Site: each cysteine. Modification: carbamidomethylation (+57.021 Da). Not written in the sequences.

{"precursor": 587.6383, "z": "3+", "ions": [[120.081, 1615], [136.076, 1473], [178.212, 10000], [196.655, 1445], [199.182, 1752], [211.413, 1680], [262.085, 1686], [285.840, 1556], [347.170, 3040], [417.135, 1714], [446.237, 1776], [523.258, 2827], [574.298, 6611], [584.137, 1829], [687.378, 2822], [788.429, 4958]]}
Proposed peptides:
- LLNVFEPCTLQVGDR | very likely
Modified residues: only the fixed ones
Molecular formula: C77H125N21O24S
Calculated monoisotopic mass: 1759.8927 Da
Precursor error: +0.2 ppm
Measured neutral mass: 1759.893 Da
Ions assigned:
120.081 → imm(F)
199.182 → a2
262.085 → int. CT
347.170 → y3
446.237 → y4
523.258 → y9++
574.298 → y5
687.378 → y6
788.429 → y7

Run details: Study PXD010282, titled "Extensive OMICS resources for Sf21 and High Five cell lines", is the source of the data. Species in the dataset: Spodoptera frugiperda and Trichoplusia ni. Sample details: strain: High Five; material: cells; extract: tryptic peptides, high pH reversed-phase prefractionated; method: MaxQuant Andromeda peak list, HCD FTMS. Enzymatic digestion was performed using trypsin. The software merged each recognised isotope cluster into one peak at charge 1.